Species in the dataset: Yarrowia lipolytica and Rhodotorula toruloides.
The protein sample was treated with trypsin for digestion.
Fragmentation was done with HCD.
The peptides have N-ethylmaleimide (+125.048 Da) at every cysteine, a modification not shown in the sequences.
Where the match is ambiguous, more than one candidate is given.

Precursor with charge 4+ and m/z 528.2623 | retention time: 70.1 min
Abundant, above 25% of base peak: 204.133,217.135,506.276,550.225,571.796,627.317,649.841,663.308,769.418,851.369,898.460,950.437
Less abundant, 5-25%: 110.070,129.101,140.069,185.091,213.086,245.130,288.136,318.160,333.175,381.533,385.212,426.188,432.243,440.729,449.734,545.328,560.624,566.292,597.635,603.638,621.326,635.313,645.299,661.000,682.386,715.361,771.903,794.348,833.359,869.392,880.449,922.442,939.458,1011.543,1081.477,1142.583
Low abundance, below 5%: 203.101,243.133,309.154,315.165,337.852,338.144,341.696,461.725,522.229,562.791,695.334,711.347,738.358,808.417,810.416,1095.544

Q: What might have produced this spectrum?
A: ETAEHIMGVMIESHLVEGK (99%)

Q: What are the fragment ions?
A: 571.796 (y10^2), 851.369 (b8-H2O), 506.276 (y9^2), 663.308 (b6-H2O), 649.841 (y12^2), 627.317 (y17^3), 898.460 (y8), 950.437 (b9-H2O), 550.225 (b5-H2O), 217.135 (int IM-CO), 769.418 (y7), 204.133 (y2), 449.734 (y8^2), 560.624 (y15^3), 794.348 (b7-H2O), 440.729 (y8-H2O^2), 129.101 (y1-H2O), 1011.543 (y9), 381.533 (y10^3), 715.361 (y13^2), 385.212 (y7^2), 545.328 (y5), 682.386 (y6), 432.243 (y4), 661.000 (y18^3), 621.326 (y11^2), 333.175 (y3), 603.638 (y16^3), 245.130 (int IM), 1142.583 (y10), 213.086 (b2-H2O), 288.136 (int MGV), 771.903 (y14^2), 1081.477 (b10-H2O), 880.449 (y8-H2O), 110.070 (immonium H), 426.188 (b8-H2O^2), 341.696 (y6^2), 315.165 (y3-H2O), 338.144 (int AEH), 243.133 (int IE), 337.852 (y9^3), 203.101 (a2), 562.791 (y10-H2O^2)

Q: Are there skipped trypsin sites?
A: No site was missed.

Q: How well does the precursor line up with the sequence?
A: With a calculated m/z of 528.2631, the error comes to -1.6 ppm.

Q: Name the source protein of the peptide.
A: 3-deoxy-7-phosphoheptulonate synthase (RHTO0S_16e02652g, A0A061BFN9, Rhodotorula toruloides), residues 307 to 325 (not unique: other genes encoding it, 2).

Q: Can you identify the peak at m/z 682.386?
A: Assignment for m/z 682.386: y6, i.e. the last 6 residues (HLVEGK), charge 1+.